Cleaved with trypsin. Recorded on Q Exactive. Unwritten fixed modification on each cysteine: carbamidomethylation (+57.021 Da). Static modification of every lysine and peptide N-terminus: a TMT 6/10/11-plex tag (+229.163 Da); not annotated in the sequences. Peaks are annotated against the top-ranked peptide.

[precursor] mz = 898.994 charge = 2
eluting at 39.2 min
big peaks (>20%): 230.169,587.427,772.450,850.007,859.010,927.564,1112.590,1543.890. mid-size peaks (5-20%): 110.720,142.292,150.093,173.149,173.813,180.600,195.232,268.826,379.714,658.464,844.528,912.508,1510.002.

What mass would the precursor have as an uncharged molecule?
1795.973 Da, where the mass equals 2 times (m/z − 1.00728).

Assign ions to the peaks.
{"y5": 772.450, "b1": 587.427, "b2": 658.464, "b4": 844.528, "y7-H3PO4": 912.508, "y9-H3PO4": 1112.590, "b5-H3PO4": 927.564, "prec-H3PO4²⁺": 850.007, "cleaved tag": 230.169}

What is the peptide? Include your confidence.
* KAEGT(ph)PNQGK - very high

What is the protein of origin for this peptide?
Ribosome-binding protein 1 (RRBP1, Q9P2E9), residues 221 to 230.

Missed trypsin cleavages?
1, on the C-terminal side of K1.

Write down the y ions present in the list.
y5.